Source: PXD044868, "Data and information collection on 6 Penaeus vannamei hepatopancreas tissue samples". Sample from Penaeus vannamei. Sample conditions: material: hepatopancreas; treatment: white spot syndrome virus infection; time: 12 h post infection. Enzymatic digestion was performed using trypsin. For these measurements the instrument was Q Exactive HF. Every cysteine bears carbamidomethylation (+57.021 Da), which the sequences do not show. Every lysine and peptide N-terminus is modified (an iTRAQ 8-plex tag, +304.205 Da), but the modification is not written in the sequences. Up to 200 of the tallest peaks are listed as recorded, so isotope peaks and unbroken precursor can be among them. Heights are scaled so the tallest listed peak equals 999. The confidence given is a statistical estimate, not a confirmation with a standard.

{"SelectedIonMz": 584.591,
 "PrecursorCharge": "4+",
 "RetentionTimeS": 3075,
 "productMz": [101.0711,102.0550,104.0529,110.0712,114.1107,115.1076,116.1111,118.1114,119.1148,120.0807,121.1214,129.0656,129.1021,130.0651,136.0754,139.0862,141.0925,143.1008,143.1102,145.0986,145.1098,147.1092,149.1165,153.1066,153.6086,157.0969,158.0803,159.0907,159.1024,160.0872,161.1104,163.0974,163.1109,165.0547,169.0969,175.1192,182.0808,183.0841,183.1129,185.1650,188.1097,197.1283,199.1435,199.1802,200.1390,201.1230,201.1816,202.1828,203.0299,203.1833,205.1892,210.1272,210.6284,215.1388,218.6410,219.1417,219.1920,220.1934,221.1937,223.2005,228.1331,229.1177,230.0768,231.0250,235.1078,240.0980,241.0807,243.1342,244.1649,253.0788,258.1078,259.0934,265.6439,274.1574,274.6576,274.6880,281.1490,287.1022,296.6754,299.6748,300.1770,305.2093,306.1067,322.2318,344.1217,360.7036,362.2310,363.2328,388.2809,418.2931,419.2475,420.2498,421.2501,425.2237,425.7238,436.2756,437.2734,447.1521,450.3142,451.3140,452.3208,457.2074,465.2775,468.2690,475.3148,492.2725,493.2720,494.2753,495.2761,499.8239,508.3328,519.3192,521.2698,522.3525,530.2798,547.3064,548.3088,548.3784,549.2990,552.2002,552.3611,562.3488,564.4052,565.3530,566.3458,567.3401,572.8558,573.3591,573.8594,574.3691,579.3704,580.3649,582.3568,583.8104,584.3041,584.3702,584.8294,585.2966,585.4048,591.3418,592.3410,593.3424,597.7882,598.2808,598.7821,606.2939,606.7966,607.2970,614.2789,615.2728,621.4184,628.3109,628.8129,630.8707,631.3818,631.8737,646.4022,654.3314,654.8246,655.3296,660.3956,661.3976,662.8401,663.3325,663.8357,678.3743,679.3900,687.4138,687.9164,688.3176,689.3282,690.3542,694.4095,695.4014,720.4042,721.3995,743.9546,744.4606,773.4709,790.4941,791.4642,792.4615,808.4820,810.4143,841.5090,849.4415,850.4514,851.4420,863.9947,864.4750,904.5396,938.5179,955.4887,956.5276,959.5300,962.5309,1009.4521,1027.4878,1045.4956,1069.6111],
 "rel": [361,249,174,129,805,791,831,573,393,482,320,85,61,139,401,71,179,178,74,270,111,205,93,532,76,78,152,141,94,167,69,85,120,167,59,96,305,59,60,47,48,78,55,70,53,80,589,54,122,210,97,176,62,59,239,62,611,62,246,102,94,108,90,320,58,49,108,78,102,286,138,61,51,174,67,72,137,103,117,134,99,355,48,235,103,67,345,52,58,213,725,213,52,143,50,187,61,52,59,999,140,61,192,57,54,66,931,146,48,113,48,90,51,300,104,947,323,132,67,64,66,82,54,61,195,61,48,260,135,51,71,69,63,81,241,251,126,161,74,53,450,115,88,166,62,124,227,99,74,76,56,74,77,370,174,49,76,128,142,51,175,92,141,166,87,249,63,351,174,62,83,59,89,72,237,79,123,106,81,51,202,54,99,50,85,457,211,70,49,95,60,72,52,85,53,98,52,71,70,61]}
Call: GMVQELLDFKDK
Posterior probability: 99%
Modifications: only the fixed ones | Elemental formula: C84[13C]21H175N24[15N]3O29S | Intensity explained: 35% | Precursor neutral mass: 2334.335 Da
Peak labels: 451.3140 = y1 +K, 566.3458 = y2 +D, 499.8239 = y3²⁺ +K, 573.3591 = y4²⁺ +F, 630.8707 = y5²⁺ +D, 687.4138 = y6²⁺ +L, 743.9546 = y7²⁺ +L, 808.4820 = y8²⁺ +E, 362.2310 = b1 +G, 493.2720 = b2 +M, 592.3410 = b3 +V, 720.4042 = b4 +Q, 849.4415 = b5 +E, 962.5309 = b6 +L, 863.9947 = y9-NH3²⁺, 465.2775 = a2, 695.4014 = internal DFK, 101.0711 = imm. Q, 102.0550 = imm. E, 104.0529 = imm. M, 305.2093 = intact tag, 114.1107 = reporter ion, 115.1076 = reporter ion, 116.1111 = reporter ion, 118.1114 = reporter ion, 119.1148 = reporter ion, 121.1214 = reporter ion, 363.2328 = b1 iso1, 452.3208 = y1 iso1, 494.2753 = b2 iso1, 495.2761 = b2 iso2, 573.8594 = y4²⁺ iso1, 593.3424 = b3 iso1, 687.9164 = y6²⁺ iso1, 744.4606 = y7²⁺ iso1, 850.4514 = b5 iso1